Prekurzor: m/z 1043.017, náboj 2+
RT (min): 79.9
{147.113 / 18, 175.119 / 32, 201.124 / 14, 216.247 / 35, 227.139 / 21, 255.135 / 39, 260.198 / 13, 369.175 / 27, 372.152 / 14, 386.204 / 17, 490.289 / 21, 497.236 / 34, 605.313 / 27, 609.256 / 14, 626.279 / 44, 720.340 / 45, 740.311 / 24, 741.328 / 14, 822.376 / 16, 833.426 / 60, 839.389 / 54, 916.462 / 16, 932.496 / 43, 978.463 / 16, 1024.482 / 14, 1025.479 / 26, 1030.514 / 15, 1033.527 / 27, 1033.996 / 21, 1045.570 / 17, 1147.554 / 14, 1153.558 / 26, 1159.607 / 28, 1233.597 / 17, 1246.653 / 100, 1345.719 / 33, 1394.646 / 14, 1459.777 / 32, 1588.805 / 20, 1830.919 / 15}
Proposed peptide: [Delta:H(2)C(2)]-VENQENVSNLVIDDTELK - 75%
Observed mass: 2084.019 Da
Fragment matches: {"147.113": "y1+", "227.139": "a2+", "255.135": "b2+", "260.198": "y2+", "369.175": "b3+", "372.152": "int. ENQ", "490.289": "y4+", "497.236": "b4+", "605.313": "y5+", "609.256": "b5-NH3+", "626.279": "b5+", "720.340": "y6+", "740.311": "b6+", "822.376": "b7-NH3+", "833.426": "y7+", "839.389": "b7+", "932.496": "y8+", "1045.570": "y9+", "1153.558": "b10+", "1159.607": "y10+", "1246.653": "y11+", "1345.719": "y12+", "1459.777": "y13+", "1588.805": "y14+", "1830.919": "y16+"}

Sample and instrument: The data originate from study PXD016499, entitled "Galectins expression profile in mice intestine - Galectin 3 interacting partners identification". Sample organism: Mus musculus. Experimental condition: strain: C57BL/6; material: jejunum enterocytes. Proteins were subjected to digestion with trypsin. Peptide fragmentation: HCD.